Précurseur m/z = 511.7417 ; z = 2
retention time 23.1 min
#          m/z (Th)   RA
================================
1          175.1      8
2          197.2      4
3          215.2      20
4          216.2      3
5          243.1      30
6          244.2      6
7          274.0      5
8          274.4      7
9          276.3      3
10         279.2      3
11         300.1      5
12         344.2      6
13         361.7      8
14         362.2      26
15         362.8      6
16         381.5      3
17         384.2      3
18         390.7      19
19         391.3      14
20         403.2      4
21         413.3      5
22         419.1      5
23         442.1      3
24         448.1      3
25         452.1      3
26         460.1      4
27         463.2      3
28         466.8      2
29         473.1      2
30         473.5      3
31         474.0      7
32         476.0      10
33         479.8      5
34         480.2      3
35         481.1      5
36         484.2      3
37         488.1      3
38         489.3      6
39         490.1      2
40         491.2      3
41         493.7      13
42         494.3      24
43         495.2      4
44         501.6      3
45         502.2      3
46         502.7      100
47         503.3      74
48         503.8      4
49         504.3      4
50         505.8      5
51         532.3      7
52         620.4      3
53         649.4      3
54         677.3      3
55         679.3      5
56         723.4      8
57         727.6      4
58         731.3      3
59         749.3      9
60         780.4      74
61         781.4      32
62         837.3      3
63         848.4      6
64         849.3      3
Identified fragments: 502.7 (precursor-H2O(2+)), 780.4 (y6), 781.4 (y6 M+1), 243.1 (b2), 215.2 (a2), 390.7 (y6(2+)), 749.3 (b6), 175.1 (y1), 532.3 (y4), 848.4 (b7), 344.2 (b3), 679.3 (y5), 403.2 (y3), 491.2 (b4), 620.4 (b5), 849.3 (b7 M+1), 731.3 (b6-H2O)
Top hit: LETM(+15.99)EEVR
Estimated confidence: near certain
Mods: oxidation on M4 | Theoretical neutral mass: 1021.4750 Da | Share of listed intensity explained: 50% | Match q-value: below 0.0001 | Protein match: GS catalytic domain-containing protein (AB1Y20_016737, A0AB34IBY2) | Species: Prymnesium parvum

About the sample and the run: The analysed material came from Prymnesium parvum. Sample conditions: strain: 12B1; material: lyophilized cell pellet; extract: tryptic peptides (urea/SDS lysate). The proteins were cleaved with trypsin. Fragment spectra were generated by CID and measured on Orbitrap Fusion. Fragment m/z values are accurate only to about 0.5.